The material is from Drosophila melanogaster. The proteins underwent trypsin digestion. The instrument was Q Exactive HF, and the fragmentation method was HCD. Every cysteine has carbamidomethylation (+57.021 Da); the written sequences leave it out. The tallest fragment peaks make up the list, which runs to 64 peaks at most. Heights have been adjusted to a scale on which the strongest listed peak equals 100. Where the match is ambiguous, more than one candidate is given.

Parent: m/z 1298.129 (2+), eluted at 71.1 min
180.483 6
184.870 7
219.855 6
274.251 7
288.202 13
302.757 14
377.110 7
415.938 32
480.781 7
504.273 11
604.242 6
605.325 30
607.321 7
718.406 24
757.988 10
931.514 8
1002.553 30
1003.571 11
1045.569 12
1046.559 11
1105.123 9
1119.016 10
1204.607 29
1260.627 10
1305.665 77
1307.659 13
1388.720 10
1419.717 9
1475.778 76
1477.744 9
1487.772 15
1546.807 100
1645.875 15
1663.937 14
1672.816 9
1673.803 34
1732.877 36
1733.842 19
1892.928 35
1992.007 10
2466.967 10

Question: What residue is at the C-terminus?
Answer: Arginine, i.e. R.

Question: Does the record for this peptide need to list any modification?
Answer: Yes, the peptide is modified: oxidation on M5.

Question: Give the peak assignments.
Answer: {"y2": 288.202, "y4": 504.273, "y5": 605.325, "y6": 718.406, "y8": 931.514, "y9": 1002.553, "y11": 1204.607, "y12": 1305.665, "y14": 1475.778, "y15": 1546.807, "y16": 1645.875, "y17": 1732.877, "y18": 1892.928, "y19": 1992.007, "b5": 604.242, "int(DNM[+15.9949])": 377.110}

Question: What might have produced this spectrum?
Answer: LNDNM[+15.9949]VCSVAGITSDANVLTSELR
Match confidence: 0.99

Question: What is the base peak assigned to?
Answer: Peak m/z 1546.807 -> y15: the last 15 residues (AGITSDANVLTSELR), charge 1+.

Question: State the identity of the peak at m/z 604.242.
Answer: m/z 604.242 is labelled b5, which refers to the first 5 residues (LNDNM), charge 1+.

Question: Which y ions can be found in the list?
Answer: y2, y4, y5, y6, y8, y9, y11, y12, y14, y15, y16, y17, y18 and y19.

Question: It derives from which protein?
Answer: Proteasome subunit alpha type-4 (Prosalpha3, P18053), residues 68 to 91.